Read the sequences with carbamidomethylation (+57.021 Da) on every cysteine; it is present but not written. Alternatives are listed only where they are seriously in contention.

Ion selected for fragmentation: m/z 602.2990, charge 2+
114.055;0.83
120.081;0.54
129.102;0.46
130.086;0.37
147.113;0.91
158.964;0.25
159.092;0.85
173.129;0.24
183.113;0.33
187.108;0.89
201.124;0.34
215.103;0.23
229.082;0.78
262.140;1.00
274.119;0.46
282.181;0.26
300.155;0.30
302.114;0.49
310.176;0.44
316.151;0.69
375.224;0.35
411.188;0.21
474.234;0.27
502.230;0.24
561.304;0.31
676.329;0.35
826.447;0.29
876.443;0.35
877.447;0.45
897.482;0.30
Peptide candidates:
1. (+42.01)-ADVTVDWIDK [0.99]
Intensity explained: 80%
Bond coverage: 8 of 9
Protein match: isopentenyl-diphosphate Delta-isomerase (LOC102550988, A0ABK0LJQ1)
Residues: 2-11
Organism: Rattus norvegicus
Measured neutral mass: 1202.583 Da
Identified fragments: 147.113 is y1 | 262.140 is y2 | 375.224 is y3 | 561.304 is y4 | 676.329 is y5 | 876.443 is y7 | 114.055 is b1 | 229.082 is b2 | 129.102 is y1-H2O | 130.086 is y1-NH3 | 411.188 is b4-H2O | 300.155 is a3 | 173.129 is int VT-CO | 183.113 is int VT-H2O | 187.108 is int DV-CO | 201.124 is int VT | 215.103 is int DV | 274.119 is int DW-CO | 302.114 is int DW | 316.151 is int DVT | 502.230 is int TVDW | 159.092 is imm W

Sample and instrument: The sample material stems from Rattus norvegicus. Proteins were digested with trypsin.